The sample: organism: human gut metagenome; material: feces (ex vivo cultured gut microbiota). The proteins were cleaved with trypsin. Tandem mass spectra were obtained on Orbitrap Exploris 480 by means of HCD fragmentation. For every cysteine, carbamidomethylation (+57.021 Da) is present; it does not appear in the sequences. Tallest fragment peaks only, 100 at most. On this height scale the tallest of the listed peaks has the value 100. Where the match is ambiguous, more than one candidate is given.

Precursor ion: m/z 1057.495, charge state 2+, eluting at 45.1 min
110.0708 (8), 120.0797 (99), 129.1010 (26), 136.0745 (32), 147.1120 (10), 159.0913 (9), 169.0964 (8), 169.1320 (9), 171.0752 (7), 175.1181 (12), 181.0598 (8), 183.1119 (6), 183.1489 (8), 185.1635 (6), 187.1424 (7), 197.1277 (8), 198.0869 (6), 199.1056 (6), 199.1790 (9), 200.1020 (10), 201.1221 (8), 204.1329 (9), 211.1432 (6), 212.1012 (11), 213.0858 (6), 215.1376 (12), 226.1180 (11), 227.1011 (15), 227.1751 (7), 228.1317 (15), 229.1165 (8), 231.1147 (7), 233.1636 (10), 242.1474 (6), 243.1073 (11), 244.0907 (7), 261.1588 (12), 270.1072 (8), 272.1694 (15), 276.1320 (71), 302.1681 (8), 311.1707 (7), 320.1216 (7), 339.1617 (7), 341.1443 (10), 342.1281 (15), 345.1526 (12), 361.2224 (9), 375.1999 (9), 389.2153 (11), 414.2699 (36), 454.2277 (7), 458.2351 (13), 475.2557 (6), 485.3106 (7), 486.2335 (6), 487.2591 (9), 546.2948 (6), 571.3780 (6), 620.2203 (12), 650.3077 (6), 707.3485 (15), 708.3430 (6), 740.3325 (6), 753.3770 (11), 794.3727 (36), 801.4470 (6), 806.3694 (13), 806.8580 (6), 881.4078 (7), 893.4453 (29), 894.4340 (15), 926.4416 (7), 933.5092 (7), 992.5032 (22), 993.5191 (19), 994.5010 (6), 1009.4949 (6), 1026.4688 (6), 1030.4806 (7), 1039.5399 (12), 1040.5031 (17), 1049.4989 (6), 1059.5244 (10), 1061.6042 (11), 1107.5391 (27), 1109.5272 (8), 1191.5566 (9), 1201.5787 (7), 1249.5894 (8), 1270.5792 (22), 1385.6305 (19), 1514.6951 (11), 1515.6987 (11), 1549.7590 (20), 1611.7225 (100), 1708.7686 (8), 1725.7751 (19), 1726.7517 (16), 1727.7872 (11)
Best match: GAFLNPEDYDVVSGYTNPR, firm, 99%
Formula: C94H136N24O32 | Matched intensity: 52% | Cleavages seen: 13 of 18 | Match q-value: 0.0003 | Precursor neutral mass: 2112.975 Da
Peak identities: y14 = 1611.7225; Imm-F = 120.0797; b3 = 276.1320; y7 = 794.3727; Imm-Y = 136.0745; y8 = 893.4453; y10 = 1107.5391; y9 = 992.5032; y15 = 1725.7751; y12 = 1385.6305; int. LN = 228.1317; y2 = 272.1694; int. PE = 227.1011; int. PED = 342.1281; y6 = 707.3485; y14++ = 806.3694; y1 = 175.1181; int. FL = 261.1588; int. PEDYD = 620.2203; y13 iso1 = 1515.6987; b4 = 389.2153; y13 = 1514.6951; int. NP = 212.1012; int. NPE = 341.1443; int. FL-CO = 233.1636; y4 = 487.2591; int. FLN = 375.1999; a4 = 361.2224; y15-NH3 = 1708.7686; int. LNPE = 454.2277; int. PE-CO = 199.1056; b5-NH3 = 486.2335